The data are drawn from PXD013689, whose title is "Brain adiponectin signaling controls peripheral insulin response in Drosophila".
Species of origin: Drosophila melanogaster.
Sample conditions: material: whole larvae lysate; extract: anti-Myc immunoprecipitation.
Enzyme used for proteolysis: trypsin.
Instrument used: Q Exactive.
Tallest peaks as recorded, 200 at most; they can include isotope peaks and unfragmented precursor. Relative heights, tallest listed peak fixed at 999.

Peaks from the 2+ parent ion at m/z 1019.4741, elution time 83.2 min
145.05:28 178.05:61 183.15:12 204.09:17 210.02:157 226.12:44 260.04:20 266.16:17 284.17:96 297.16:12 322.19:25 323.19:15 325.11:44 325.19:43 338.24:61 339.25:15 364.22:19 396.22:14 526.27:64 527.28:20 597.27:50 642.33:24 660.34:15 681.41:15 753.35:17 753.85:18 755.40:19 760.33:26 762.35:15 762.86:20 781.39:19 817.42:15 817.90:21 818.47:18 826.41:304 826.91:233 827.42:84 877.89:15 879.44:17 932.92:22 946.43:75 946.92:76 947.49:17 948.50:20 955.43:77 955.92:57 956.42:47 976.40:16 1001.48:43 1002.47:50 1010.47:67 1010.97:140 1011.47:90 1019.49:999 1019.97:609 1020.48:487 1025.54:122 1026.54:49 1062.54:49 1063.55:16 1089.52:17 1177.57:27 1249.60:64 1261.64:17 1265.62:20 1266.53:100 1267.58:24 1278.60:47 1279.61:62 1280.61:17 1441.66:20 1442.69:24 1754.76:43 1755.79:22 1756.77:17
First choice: C[+39.9949]KDPLYTDDEHRQIHK (likely)
Neutral mass: 2036.934 Da
Fragment assignments: 826.41 is y13++, 826.91 is y13++ 13C, 1010.97 is precursor-NH3++, 284.17 is y2, 1011.47 is precursor-NH3++ 13C, 827.42 is y13++ 13C2, 946.43 is b15++, 1010.47 is precursor-H2O++, 1279.61 is y10 13C, 597.27 is b5, 1062.54 is y8, 1278.60 is y10, 1754.76 is b14, 1177.57 is y9, 760.33 is b6, 817.90 is y13-NH3++, 1441.66 is y11, 818.47 is y6, 1280.61 is y10 13C2, 266.16 is y2-H2O, 1063.55 is y8 13C, 976.40 is b8, 681.41 is y5, 877.89 is b14++, 817.42 is y13-H2O++